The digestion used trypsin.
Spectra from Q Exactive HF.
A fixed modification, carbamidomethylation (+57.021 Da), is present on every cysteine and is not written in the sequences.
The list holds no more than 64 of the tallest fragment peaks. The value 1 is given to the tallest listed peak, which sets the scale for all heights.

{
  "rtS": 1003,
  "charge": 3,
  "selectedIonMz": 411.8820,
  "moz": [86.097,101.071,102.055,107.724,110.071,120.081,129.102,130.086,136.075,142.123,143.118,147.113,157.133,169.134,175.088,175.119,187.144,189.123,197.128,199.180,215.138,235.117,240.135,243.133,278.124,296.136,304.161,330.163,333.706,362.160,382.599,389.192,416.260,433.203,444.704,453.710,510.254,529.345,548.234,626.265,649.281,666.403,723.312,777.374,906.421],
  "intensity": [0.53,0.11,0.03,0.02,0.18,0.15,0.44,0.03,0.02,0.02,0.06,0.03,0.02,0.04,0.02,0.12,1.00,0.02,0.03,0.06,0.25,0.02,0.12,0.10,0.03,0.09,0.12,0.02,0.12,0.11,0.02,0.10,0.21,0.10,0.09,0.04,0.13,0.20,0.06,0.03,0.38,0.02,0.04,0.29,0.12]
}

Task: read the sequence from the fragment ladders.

Precursor m/z = 411.8820, charge = 3+, neutral mass = 1232.624 Da.

y series | from C-terminus | start H2O + H+ (19.018):
y1 175.119: +156.101 = R
y2 304.161: +129.042 = E
y3 433.203: +129.042 = E
y4 548.234: +115.031 = a mass that would fit D
y5 649.281: +101.047 = T
y6 777.374: +128.093 = K
y7 906.421: +129.047 = E
From the final y ion to the full peptide (MH+): 327.21 = an open gap

Reading, N- to C-terminus: [327.21 Da]EKT[115.031 Da]EER (unresolved stretches are given as masses).

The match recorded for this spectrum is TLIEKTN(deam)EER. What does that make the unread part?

TLI accounts for the 327.21 gap (calc. 327.216).
N(deam) accounts for the 115.031 gap (calc. 115.027).
The peptide's calculated mass is 1232.625 Da.

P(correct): 99%
Interpreted peaks:
a2	187.144
Imm-L/I	86.097
y5	649.281
y6	777.374
b2	215.138
y8(2+)	510.254
y1	175.119
y2	304.161
y7	906.421
y3	433.203
internal IE	243.133
y6(2+)	389.192
y7-H2O(2+)	444.704
y4	548.234
y7(2+)	453.710
b2-H2O	197.128
Imm-E	102.055